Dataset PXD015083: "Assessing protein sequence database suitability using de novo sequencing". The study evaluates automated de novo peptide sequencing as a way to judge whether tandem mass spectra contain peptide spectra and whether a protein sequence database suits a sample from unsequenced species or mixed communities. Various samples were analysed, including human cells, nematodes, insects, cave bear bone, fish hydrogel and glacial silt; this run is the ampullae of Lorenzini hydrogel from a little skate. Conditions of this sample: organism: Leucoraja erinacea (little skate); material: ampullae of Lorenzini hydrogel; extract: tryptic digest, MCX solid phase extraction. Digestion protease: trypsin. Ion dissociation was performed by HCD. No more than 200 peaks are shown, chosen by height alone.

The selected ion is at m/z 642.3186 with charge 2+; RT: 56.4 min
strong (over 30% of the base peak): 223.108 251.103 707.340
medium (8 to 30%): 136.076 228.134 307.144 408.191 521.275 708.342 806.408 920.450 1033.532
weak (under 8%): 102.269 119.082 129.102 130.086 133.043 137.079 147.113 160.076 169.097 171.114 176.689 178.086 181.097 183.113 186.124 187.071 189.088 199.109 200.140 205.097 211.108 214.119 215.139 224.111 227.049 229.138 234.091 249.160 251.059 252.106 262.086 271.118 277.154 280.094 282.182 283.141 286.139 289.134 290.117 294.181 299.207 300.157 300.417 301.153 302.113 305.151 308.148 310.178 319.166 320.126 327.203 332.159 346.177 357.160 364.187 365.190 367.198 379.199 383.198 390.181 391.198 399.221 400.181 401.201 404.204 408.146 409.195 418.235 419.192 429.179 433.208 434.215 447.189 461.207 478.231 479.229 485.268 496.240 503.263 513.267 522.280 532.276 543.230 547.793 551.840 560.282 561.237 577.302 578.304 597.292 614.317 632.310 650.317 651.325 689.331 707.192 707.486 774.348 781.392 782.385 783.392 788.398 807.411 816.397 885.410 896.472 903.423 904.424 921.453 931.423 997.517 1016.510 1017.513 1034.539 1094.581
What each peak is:
147.113,y1 +K
307.144,y2 +C[+57.0215]
408.191,y3 +T
521.275,y4 +I
650.317,y5 +E
707.340,y6 +G
806.408,y7 +V
920.450,y8 +N
1033.532,y9 +L
251.103,b2 +SY
364.187,b3 +L
478.231,b4 +N
577.302,b5 +V
129.102,y1-18
130.086,y1-17
289.134,y2-18
290.117,y2-17
390.181,y3-18
503.263,y4-18
632.310,y5-18
689.331,y6-18
788.398,y7-18
903.423,y8-17
1016.510,y9-17
346.177,b3-18
461.207,b4-17
223.108,a2
186.124,NV-28 internal
187.071,GE internal
200.140,LN-28 internal
214.119,NV internal
215.139,IT internal
228.134,LN internal
234.091,TC[+57.0215]-28 internal
249.160,YL-28 internal
262.086,TC[+57.0215] internal
277.154,YL internal
286.139,VGE internal
300.157,GEI internal
327.203,LNV internal
391.198,YLN internal
399.221,VGEI internal
400.181,NVGE internal
401.201,GEIT internal
133.043,Imm-C(cam)
136.076,Imm-Y
137.079,Imm-Y isotope
224.111,a2 isotope
229.138,LN internal isotope
252.106,b2 isotope
308.148,y2 isotope
365.190,b3 isotope
409.195,y3 isotope
522.280,y4 isotope
578.304,b5 isotope
651.325,y5 isotope
708.342,y6 isotope
807.411,y7 isotope
904.424,y8-17 isotope
921.453,y8 isotope
1017.513,y9-17 isotope
1034.539,y9 isotope
Candidates, best first:
1. SYLNVGEITC[+57.0215]K (99%)
Modifications: carbamidomethylation on C10; Chemical formula: C55H90N14O19S; Precursor mass error: -0.1 ppm; Intensity explained: 86%; Measured neutral mass: 1282.623 Da; Residues whose order the peaks leave open: S1-Y2